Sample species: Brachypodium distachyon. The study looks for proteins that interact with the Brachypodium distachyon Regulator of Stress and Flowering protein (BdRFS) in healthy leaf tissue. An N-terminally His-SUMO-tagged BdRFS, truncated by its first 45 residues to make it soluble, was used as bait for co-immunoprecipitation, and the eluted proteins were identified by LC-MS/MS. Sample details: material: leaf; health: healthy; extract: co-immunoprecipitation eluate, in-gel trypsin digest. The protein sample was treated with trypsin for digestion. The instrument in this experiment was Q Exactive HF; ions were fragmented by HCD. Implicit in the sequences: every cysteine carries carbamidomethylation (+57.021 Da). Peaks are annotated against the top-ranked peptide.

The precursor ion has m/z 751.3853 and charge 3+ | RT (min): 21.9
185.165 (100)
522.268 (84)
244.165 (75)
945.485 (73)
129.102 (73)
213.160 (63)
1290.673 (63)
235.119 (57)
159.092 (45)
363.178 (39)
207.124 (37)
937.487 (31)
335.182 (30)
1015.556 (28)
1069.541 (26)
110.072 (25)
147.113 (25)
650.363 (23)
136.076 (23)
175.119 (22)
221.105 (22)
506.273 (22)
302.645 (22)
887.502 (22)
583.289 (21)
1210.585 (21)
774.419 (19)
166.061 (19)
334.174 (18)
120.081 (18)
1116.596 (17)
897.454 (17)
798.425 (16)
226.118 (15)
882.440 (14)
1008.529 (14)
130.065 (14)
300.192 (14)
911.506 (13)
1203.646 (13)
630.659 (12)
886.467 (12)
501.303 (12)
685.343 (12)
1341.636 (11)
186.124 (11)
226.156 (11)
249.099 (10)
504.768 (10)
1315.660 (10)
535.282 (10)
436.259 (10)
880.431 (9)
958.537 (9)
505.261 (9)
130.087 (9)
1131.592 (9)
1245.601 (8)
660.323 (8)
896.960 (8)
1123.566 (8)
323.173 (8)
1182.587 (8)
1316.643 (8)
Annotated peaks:
- y1 +R, 175.119
- y4 +PYS, 522.268
- y5 +K, 650.363
- y7 +WT, 937.487
- y8 +A, 1008.529
- y8^2, 504.768
- y9 +D, 1123.566
- y10 +S, 1210.585
- y11 +M, 1341.636
- y15^2, 896.960
- y16^2 +P, 945.485
- b3 +GAP, 226.118
- b4 +H, 363.178
- b7 +PPQ, 685.343
- b8 +L, 798.425
- b9 +L, 911.506
- b13, 1315.660
- b7-H2O^2, 334.174
- a4, 335.182
- internal PPQ, 323.173
- internal PPQL, 436.259
- Imm-H, 110.072
- Imm-Y, 136.076
- Imm-W, 159.092
- y15^2 iso1, 897.454
Sequence: GAPHPPQLLMSDAWTKPYSR [high, 99%]
Formula: C102H154N28O28S; Monoisotopic mass: 2251.1208 Da; Error: +5.9 ppm; Explained intensity: 39%; Cleavages seen: 13 of 19; Source protein: Glycine cleavage system P protein (LOC100845191, I1HQW3); Position in protein: 962-981; Species: Brachypodium distachyon; Neutral mass: 2251.134 Da; Order not shown by the fragments: G1-P3, P6-Q7, W14-T15, P17-S19